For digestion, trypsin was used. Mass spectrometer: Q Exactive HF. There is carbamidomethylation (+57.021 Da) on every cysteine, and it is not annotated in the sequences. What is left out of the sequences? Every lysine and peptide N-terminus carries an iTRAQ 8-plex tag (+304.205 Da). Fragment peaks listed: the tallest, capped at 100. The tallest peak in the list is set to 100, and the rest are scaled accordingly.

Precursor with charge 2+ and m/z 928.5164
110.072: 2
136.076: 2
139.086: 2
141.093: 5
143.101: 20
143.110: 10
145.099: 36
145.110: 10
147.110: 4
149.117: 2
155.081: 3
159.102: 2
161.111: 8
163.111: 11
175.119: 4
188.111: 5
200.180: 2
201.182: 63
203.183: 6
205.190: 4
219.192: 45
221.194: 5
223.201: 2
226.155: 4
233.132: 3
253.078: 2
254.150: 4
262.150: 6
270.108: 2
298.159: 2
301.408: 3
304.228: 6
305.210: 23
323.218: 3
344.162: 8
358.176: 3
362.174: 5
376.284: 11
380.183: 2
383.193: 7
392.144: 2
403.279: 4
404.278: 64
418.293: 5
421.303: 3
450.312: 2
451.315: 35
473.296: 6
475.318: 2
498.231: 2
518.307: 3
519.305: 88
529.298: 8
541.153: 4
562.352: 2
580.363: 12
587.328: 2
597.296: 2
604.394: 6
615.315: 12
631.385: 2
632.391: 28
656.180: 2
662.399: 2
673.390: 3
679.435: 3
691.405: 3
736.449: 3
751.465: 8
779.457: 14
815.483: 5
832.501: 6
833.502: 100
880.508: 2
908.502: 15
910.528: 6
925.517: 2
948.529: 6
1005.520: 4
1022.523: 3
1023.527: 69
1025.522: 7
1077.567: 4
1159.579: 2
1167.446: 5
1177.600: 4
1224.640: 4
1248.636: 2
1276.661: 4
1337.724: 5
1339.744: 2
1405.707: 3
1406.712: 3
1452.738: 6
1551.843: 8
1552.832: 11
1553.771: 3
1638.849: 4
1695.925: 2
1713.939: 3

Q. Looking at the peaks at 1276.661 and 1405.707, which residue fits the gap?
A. The step is 129.046; glutamate (E) has residue mass 129.043 and matches it.

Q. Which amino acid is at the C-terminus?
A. Lysine, i.e. K.

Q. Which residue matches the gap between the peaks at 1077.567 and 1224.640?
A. Gap 147.073: phenylalanine (F), residue mass 147.068.

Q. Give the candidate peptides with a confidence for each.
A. VDLFEDPGVEK
Match probability: 0.99

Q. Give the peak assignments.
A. PG internal = 155.081, PGV internal = 254.150, DPG internal = 270.108, cleaved tag = 305.210, a1 = 376.284, PGVE internal = 383.193, FED internal = 392.144, b1 = 404.278, y1 = 451.315, b2 = 519.305, y2-18 = 562.352, y2 = 580.363, a3 = 604.394, b3 = 632.391, y3-17 = 662.399, y3 = 679.435, y4 = 736.449, a4 = 751.465, b4 = 779.457, y5-18 = 815.483, y5 = 833.502, a5 = 880.508, b5 = 908.502, y6 = 948.529, b6-18 = 1005.520, b6 = 1023.527, y7 = 1077.567, b8-18 = 1159.579, b8 = 1177.600, y8 = 1224.640, b9 = 1276.661, y9 = 1337.724, b10 = 1405.707, b10 M+1 = 1406.712, y10 = 1452.738

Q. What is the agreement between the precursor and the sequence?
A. -0.3 ppm, based on a calculated m/z of 928.5167.

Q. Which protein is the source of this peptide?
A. N-acetyltransferase domain-containing protein (C7M84_017914, A0A3R7M0R4), residues 298 to 308.